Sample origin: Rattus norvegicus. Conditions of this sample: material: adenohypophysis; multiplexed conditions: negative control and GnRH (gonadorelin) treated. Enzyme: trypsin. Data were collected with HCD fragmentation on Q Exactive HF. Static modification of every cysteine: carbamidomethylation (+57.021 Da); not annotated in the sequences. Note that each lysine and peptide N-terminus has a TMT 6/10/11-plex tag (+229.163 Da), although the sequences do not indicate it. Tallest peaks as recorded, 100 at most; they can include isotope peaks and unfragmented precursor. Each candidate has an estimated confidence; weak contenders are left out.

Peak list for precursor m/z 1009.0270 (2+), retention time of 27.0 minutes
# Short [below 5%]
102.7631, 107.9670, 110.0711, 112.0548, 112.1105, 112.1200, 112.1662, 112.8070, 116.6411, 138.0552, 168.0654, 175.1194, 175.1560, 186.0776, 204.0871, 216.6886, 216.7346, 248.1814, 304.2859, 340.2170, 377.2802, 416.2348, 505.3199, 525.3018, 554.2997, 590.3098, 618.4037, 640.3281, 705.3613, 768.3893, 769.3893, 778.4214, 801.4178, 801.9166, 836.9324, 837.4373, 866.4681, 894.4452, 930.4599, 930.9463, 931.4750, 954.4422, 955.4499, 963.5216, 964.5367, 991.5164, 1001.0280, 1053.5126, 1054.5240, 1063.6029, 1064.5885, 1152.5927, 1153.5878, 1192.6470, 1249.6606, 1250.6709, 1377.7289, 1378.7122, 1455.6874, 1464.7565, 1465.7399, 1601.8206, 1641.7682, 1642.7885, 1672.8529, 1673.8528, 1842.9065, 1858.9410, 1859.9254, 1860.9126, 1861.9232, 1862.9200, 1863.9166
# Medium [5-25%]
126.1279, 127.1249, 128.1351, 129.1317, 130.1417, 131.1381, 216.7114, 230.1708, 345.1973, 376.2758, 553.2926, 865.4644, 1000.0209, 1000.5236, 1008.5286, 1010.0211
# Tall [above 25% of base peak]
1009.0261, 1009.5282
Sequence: DAHSQGEVVSCLEK
P(correct): 0.99
Molecular formula: C79[13C]8H143N21[15N]2O29S; Protein match: Golgi apparatus protein 1 (Glg1, Q62638); Residues: 251-264; Protein's organism: Rattus norvegicus; Neutral mass: 2016.039 Da; Stretches of unproven order: S10-C11
Interpreted peaks:
ion	m/z
precursor^2	1009.03
precursor^2 13C	1009.53
precursor^2 13C2	1010.02
reporter ion	130.14
y1	376.28
precursor-H2O^2	1000.02
precursor-H2O^2 13C	1000.52
reporter ion	126.13
b3	553.29
cleaved tag	230.17
reporter ion	131.14
reporter ion	129.13
reporter ion	128.14
reporter ion	127.12
b1	345.20
y5	865.46
b2	416.23
y11	1464.76
y6	964.54
b5	768.39
b9	1152.59
y9	1249.66
precursor-H2O^2 13C2	1001.03
b7	954.44
b4	640.33
b13	1641.77
y2	505.32
y7	1063.60
b8	1053.51
y13	1672.85
y10	1377.73
y5 13C	866.47
y9 13C	1250.67
b7 13C	955.45
y12	1601.82
a3	525.30
y13^2	836.93
y3	618.40
b9 13C	1153.59
b3 13C	554.30
b5 13C	769.39
b8 13C	1054.52
y12^2	801.42
y13 13C	1673.85
y12^2 13C	801.92
y8	1192.65
y13^2 13C	837.44
y1 13C	377.28
immonium H	110.07